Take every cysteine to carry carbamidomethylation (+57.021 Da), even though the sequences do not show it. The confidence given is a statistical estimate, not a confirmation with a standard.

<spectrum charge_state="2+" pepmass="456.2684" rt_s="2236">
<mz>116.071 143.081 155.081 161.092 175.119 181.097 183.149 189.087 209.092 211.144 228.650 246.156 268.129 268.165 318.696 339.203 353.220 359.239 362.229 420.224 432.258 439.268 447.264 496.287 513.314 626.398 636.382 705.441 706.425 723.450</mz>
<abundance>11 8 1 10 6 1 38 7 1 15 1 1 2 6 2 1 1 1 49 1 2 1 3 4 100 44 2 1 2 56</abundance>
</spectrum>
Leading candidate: STPLGPLAR
Match confidence: 0.99
Modified residues: none; Calculated mass: 910.5236 Da; Matched intensity: 92%; Bond coverage: 7 of 8; Protein: AT-rich interactive domain-containing protein 3B (ARID3B, Q8IVW6); Residues: 63-71; Organism: Homo sapiens
Labelled peaks:
int(GP): 155.081
a2: 161.092
y1: 175.119
int(PL-CO): 183.149
b2: 189.087
int(PL): 211.144
y4 2+: 228.650
y2: 246.156
b3-H2O: 268.129
int(PLG): 268.165
int(GPLA): 339.203
y3: 359.239
y7 2+: 362.229
y4-NH3: 439.268
precursor-H2O 2+: 447.264
y5-NH3: 496.287
y5: 513.314
y6: 626.398
y7-NH3: 706.425
y7: 723.450

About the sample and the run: The origin of the sample is Homo sapiens. Tandem mass spectra were obtained by HCD.